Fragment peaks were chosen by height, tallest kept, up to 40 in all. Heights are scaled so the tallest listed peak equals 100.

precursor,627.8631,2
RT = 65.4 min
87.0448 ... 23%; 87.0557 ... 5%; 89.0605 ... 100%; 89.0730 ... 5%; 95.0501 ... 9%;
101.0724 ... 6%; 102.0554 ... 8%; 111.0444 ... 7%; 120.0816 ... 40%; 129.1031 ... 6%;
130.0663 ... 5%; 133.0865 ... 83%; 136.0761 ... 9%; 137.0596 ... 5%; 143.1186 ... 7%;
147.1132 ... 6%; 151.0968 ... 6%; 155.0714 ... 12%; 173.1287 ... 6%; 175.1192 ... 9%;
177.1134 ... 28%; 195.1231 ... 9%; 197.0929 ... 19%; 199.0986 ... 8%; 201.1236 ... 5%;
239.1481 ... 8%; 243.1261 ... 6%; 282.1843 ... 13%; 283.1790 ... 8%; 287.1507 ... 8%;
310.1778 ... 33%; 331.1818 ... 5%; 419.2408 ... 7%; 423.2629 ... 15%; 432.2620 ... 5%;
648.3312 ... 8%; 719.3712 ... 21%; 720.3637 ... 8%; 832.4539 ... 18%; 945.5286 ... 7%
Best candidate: (+27.99)-APILIATDVASR
Probability correct: 0.85
Other contenders: none of these (confidence 0.15)
Modifications: formylation on the N-terminus | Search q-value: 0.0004 | Precursor neutral mass: 1253.712 Da
Labelled peaks: y1 (175.1192); b2 (197.0929); a3 (282.1843); b3 (310.1778); b4 (423.2629); y4 (432.2620); y6 (648.3312); y7 (719.3712); y8 (832.4539); y9 (945.5286)

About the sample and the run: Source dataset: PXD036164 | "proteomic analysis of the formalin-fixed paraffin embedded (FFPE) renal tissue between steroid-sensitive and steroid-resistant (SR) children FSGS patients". Sample: Homo sapiens. Conditions of this sample: material: kidney biopsy, formalin-fixed paraffin-embedded; clinical group: focal segmental glomerulosclerosis (children). The digest was prepared with trypsin. How were the spectra acquired? On Q Exactive HF, using HCD.